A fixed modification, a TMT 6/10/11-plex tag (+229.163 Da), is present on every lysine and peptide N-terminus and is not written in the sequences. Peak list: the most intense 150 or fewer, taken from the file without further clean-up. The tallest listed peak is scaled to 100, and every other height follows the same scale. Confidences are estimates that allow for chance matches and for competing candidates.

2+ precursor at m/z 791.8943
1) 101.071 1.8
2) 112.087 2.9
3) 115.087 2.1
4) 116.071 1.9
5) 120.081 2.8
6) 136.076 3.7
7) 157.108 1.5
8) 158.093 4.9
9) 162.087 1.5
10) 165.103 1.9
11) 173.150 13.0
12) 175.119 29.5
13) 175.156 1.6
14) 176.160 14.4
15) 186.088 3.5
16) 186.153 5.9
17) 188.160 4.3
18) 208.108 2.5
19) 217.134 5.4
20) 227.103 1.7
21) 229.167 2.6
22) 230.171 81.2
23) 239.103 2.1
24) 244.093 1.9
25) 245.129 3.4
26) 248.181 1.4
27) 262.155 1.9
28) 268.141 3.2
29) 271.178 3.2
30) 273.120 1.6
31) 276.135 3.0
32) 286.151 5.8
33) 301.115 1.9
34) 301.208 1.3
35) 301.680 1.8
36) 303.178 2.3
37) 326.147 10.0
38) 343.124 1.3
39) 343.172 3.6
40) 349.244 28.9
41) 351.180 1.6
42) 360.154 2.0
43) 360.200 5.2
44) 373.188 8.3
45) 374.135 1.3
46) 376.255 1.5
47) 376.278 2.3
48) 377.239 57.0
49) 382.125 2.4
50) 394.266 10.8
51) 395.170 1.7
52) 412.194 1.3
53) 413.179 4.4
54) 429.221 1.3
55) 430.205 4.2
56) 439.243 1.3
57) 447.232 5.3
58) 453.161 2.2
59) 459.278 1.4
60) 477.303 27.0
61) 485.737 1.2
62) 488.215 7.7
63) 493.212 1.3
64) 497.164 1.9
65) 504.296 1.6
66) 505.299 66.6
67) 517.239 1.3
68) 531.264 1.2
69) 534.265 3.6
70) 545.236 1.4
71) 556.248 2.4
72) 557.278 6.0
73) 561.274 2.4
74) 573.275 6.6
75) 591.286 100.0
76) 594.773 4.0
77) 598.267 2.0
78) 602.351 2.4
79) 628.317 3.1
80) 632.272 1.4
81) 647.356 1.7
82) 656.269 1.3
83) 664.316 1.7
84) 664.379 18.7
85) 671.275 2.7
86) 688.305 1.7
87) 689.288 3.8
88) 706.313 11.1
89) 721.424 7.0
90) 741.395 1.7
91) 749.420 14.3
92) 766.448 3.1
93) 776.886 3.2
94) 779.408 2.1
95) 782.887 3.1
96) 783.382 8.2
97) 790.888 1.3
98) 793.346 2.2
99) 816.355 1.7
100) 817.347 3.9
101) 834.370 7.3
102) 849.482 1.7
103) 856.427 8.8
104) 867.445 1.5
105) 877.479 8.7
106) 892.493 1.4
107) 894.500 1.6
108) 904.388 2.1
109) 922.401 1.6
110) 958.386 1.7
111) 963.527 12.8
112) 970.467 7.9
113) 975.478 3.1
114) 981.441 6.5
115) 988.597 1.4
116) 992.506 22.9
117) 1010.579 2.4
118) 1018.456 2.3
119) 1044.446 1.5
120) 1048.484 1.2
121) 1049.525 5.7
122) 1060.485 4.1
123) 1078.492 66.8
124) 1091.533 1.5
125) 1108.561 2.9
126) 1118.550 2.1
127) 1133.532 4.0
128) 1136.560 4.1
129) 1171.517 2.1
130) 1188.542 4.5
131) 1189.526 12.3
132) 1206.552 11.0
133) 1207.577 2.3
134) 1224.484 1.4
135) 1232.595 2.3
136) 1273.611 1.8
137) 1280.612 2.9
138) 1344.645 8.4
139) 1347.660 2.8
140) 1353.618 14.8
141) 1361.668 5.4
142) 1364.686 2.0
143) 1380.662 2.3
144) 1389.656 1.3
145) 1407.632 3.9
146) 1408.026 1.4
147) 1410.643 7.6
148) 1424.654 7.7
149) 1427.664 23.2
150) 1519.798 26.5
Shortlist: {"FQPFQDGSSGQR": "99%"}
Mods: only the fixed ones
Calculated monoisotopic mass: 1581.7739 Da
Intensity explained: 67%
Bond coverage: 11 of 11
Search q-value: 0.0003
Protein: MMS19 nucleotide excision repair protein (MMS19, A0A8I3Q3W9)
Precursor neutral mass: 1581.774 Da
Residues the ladder does not order: none
Interpreted peaks: 175.119 (y1), 303.178 (y2), 360.200 (y3), 447.232 (y4), 534.265 (y5), 591.286 (y6), 706.313 (y7), 834.370 (y8), 981.441 (y9), 1078.492 (y10), 1206.552 (y11), 377.239 (b1), 505.299 (b2), 602.351 (b3), 749.420 (b4), 877.479 (b5), 992.506 (b6), 1049.525 (b7), 1136.560 (b8), 1280.612 (b10), 157.108 (y1-H2O), 158.093 (y1-NH3), 286.151 (y2-NH3), 343.172 (y3-NH3), 429.221 (y4-H2O), 430.205 (y4-NH3), 517.239 (y5-NH3), 573.275 (y6-H2O), 688.305 (y7-H2O), 689.288 (y7-NH3), 816.355 (y8-H2O), 817.347 (y8-NH3), 1060.485 (y10-H2O), 1188.542 (y11-H2O), 1189.526 (y11-NH3), 594.773 (y11-H2O++), 975.478 (b6-NH3), 1118.550 (b8-H2O), 349.244 (a1), 477.303 (a2), 721.424 (a4), 849.482 (a5), 1108.561 (a8), 782.887 (parent-H2O++), 783.382 (parent-NH3++), 186.088 (internal GQ), 217.134 (internal PF-CO), 244.093 (internal QD), 245.129 (internal PF), 273.120 (internal SGQ), 276.135 (internal FQ), 301.115 (internal QDG), 360.154 (internal SSGQ), 373.188 (internal QPF), 488.215 (internal PFQD), 545.236 (internal PFQDG), 632.272 (internal PFQDGS), 101.071 (imm Q), 112.087 (imm R-NH3), 120.081 (imm F), 230.171 (tag ion)

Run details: Taxon: Canis lupus familiaris. Enzymatic digestion was performed using trypsin. Instrument of acquisition: Orbitrap Fusion Lumos.